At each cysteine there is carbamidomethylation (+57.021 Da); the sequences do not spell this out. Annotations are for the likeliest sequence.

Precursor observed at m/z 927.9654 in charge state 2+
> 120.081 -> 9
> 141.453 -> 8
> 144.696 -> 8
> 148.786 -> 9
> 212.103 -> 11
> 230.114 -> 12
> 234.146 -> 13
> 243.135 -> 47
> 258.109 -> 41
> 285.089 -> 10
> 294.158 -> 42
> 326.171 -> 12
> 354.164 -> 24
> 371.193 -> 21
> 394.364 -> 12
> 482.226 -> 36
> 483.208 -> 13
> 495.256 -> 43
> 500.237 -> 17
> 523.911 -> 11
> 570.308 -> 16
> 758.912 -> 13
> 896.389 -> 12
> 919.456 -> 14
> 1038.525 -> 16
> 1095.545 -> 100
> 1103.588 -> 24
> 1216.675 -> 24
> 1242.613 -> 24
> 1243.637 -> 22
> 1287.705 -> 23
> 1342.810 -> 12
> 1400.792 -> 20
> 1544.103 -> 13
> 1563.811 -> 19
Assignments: 234.146 -> y2, 495.256 -> y4, 1038.525 -> y10, 1095.545 -> y11, 1242.613 -> y12, 258.109 -> b2, 371.193 -> b3, 500.237 -> b4, 354.164 -> b3-NH3, 482.226 -> b4-H2O, 483.208 -> b4-NH3, 230.114 -> a2, 919.456 -> parent-NH3^2, 243.135 -> internal EL, 120.081 -> immonium F
Leading candidate: QELELFGTGNTGINFSK
Posterior probability: 99%
Modifications: none; Bonds covered: 8 of 16; Residues whose order the peaks leave open: Q1-E2, T8-I13, N14-F15, S16-K17

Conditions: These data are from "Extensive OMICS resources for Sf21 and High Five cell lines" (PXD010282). The study covers Spodoptera frugiperda and Trichoplusia ni. Sample conditions: strain: High Five; material: cells; extract: tryptic peptides, high pH reversed-phase prefractionated; method: MaxQuant Andromeda peak list, HCD FTMS. Digestion of the proteins employed trypsin. These are deconvoluted peaks, so an ion of higher charge, the precursor included, can appear at its 1+ m/z.